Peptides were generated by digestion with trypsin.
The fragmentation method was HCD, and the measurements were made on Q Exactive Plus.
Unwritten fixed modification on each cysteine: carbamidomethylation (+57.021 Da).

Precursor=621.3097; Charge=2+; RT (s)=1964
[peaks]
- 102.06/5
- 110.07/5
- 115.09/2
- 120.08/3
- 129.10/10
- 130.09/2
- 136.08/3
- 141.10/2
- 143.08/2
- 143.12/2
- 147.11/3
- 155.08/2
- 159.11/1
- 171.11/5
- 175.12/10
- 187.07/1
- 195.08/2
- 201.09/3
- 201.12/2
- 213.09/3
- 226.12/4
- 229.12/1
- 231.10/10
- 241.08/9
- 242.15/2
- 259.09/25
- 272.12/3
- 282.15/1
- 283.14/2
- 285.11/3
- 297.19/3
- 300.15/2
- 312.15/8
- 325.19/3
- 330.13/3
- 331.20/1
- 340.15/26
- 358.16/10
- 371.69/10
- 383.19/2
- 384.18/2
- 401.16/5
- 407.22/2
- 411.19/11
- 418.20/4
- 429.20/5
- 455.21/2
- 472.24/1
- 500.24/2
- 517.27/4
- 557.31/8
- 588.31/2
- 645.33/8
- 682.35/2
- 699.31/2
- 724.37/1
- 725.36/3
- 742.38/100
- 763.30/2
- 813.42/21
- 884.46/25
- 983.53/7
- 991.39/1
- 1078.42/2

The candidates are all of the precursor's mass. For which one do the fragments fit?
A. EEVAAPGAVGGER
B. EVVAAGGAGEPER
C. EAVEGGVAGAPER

The answer is EEVAAPGAVGGER, option A. Matched b and y ions: 14 for A, 2 for B and 6 for C.

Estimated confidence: confident
Identified fragments: y1 at 175.12; y4 at 418.20; y5 at 517.27; y6 at 588.31; y7 at 645.33; y8 at 742.38; y8^2 at 371.69; y9 at 813.42; y9^2 at 407.22; y10 at 884.46; y11 at 983.53; b2 at 259.09; b3 at 358.16; b4 at 429.20; y8-H2O at 724.37; b2-H2O at 241.08; b3-H2O at 340.15; b4-H2O at 411.19; a1 at 102.06; a2 at 231.10; int AA-CO at 115.09; int AA at 143.08; int VA-CO at 143.12; int PG at 155.08; int VA at 171.11; int GE at 187.07; int EV-CO at 201.12; int APG at 226.12; int EV at 229.12; int VAA at 242.15; int EVA-H2O at 282.15; int EVA at 300.15; int PGAV at 325.19